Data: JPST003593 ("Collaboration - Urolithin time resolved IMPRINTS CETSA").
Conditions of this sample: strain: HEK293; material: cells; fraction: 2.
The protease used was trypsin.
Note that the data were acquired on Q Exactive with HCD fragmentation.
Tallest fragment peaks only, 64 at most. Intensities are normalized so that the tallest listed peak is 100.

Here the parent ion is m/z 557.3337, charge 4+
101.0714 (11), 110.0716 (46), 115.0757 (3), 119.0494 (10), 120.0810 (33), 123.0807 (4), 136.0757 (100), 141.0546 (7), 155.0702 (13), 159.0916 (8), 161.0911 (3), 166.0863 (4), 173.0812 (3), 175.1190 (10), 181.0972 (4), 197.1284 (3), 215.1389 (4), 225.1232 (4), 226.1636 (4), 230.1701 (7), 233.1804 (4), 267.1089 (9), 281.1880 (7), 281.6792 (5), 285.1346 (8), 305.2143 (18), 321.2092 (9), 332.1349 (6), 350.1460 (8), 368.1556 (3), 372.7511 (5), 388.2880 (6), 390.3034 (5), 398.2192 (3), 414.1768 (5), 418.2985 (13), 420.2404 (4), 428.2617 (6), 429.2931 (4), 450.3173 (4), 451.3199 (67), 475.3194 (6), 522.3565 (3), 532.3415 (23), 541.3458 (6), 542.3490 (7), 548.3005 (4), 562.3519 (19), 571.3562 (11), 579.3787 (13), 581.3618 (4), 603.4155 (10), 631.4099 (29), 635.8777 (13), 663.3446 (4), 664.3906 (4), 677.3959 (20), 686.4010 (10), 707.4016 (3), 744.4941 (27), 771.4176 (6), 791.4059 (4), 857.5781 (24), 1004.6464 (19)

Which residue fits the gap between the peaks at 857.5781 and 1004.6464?
That is a gap of 147.0683, so it matches phenylalanine (F) (residue mass 147.0684).

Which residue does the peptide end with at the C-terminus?
K = lysine.

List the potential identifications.
[TMTpro]-IGGVILFHETLYQK[TMTpro]
Match confidence: 99%

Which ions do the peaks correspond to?
451.3199 (y1); 226.1636 (y1^2+); 579.3787 (y2); 418.2985 (b1); 475.3194 (b2); 532.3415 (b3); 631.4099 (b4); 744.4941 (b5); 857.5781 (b6); 1004.6464 (b7); 571.3562 (b8^2+); 635.8777 (b9^2+); 686.4010 (b10^2+); 562.3519 (y2-NH3); 281.6792 (y2-NH3^2+); 677.3959 (b10-H2O^2+); 390.3034 (a1); 603.4155 (a4); 197.1284 (int. TL-H2O); 215.1389 (int. TL); 267.1089 (int. HE); 285.1346 (int. FH); 350.1460 (int. HET-H2O); 368.1556 (int. HET); 398.2192 (int. LFH); 414.1768 (int. FHE); 101.0714 (Q immonium); 110.0716 (H immonium); 120.0810 (F immonium); 136.0757 (Y immonium); 305.2143 (cleaved tag)

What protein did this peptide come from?
Fructose-bisphosphate aldolase A (ALDOA, P04075), residues 74 to 87 (other genes whose proteins hold it: 1).

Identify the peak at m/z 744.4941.
Ion b5 is the peak at m/z 744.4941: the first 5 residues (IGGVI), charge 1+.

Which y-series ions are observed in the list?
y1 and y2.